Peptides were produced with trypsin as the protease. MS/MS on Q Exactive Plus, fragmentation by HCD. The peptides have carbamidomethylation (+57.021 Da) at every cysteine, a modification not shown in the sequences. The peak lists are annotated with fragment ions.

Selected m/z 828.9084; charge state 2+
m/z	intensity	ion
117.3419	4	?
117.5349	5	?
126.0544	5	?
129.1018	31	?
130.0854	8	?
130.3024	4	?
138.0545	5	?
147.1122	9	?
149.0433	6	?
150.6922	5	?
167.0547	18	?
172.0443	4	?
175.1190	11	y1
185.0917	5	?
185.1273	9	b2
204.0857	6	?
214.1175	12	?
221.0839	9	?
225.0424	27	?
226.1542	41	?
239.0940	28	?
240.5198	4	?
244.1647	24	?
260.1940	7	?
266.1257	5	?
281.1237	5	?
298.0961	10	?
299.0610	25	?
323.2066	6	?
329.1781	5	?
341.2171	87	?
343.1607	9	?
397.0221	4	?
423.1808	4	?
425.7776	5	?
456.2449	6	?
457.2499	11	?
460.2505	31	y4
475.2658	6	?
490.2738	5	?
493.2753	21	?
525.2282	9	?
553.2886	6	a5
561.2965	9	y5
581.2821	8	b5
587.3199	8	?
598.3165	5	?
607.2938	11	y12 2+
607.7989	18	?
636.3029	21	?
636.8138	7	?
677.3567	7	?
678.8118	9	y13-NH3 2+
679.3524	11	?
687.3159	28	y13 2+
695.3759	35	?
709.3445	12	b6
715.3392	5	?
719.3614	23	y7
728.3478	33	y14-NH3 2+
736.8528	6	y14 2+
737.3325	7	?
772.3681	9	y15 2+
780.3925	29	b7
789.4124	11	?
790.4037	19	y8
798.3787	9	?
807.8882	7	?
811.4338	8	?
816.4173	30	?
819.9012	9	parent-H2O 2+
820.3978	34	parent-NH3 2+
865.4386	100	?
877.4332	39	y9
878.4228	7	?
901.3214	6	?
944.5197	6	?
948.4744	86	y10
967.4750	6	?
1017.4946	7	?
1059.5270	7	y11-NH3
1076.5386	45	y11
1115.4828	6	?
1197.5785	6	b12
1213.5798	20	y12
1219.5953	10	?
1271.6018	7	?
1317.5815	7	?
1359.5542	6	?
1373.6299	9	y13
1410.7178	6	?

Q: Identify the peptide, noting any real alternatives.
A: LAVCHQASASATPTSR
Probability: 99%

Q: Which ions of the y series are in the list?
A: y1, y4, y5, y7, y8, y9, y10, y11, y12, y13, y14 and y15.

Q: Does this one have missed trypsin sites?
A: No missed sites.

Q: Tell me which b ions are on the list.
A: b2, b5, b6, b7 and b12.

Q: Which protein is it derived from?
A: Mitochondrial glutamate carrier 2 (Slc25a18, Q9DB41), residues 141 to 156.